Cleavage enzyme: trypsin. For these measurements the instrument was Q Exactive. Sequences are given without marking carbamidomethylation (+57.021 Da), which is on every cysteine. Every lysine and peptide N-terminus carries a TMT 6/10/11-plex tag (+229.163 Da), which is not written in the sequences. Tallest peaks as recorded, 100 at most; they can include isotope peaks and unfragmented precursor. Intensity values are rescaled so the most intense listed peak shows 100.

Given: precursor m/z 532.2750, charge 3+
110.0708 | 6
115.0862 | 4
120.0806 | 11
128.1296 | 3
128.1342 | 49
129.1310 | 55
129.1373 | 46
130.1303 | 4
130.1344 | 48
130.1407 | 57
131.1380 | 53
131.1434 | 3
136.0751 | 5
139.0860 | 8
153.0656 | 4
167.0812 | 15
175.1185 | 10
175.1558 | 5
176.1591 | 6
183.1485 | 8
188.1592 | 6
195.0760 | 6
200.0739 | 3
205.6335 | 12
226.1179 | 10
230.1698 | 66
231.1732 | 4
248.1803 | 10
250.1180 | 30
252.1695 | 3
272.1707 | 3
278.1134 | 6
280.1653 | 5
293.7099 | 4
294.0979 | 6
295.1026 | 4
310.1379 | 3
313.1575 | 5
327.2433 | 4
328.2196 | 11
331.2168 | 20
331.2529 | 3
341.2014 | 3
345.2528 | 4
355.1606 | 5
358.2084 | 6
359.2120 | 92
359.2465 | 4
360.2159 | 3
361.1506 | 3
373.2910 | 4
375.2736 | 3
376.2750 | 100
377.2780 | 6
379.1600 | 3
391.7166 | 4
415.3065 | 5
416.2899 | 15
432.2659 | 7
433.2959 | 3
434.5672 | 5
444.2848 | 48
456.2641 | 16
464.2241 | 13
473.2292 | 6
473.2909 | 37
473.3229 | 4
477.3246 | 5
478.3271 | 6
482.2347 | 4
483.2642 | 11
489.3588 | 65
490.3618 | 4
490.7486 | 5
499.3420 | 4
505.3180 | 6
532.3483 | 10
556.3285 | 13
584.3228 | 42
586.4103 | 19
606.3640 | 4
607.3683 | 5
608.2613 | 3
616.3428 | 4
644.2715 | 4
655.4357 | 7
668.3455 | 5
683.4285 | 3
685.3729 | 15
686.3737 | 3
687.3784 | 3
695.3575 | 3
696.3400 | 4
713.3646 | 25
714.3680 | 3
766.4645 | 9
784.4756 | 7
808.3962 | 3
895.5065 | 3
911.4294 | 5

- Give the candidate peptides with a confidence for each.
  EPQEES(ph)PLK 99%

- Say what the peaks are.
  reporter: 128.13
reporter: 128.13
reporter: 129.13
reporter: 129.14
reporter: 130.13
reporter: 130.13
reporter: 130.14
reporter: 131.14
reporter: 131.14
internal-PQ: 226.12
intact tag: 230.17
intact tag M+1: 231.17
y3++: 293.71
y4-H3PO4++: 328.22
a1+: 331.22
internal-PQE: 355.16
b1+: 359.21
y1-NH3+: 359.25
b1+ M+1: 360.22
y1+: 376.28
y1+ M+1: 377.28
b2+: 456.26
y2+: 489.36
y2+ M+1: 490.36
a3+: 556.33
b3+: 584.32
y3+: 586.41
y4-H3PO4+: 655.44
a4+: 685.37
a4+ M+1: 686.37
b4-H2O+: 695.36
b4-NH3+: 696.34
b4+: 713.36
b4+ M+1: 714.37
y5-H3PO4+: 784.48
b6-H3PO4+: 911.43

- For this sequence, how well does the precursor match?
  The m/z should be 532.2758 in theory, so the error is -1.6 ppm.

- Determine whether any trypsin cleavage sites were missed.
  None.

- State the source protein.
  Bcl-2-associated transcription factor 1 (BCLAF1, Q9NYF8), residues 172 to 180.

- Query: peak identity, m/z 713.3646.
  m/z 713.3646: b4+, the first 4 residues (EPQE), charge 1+.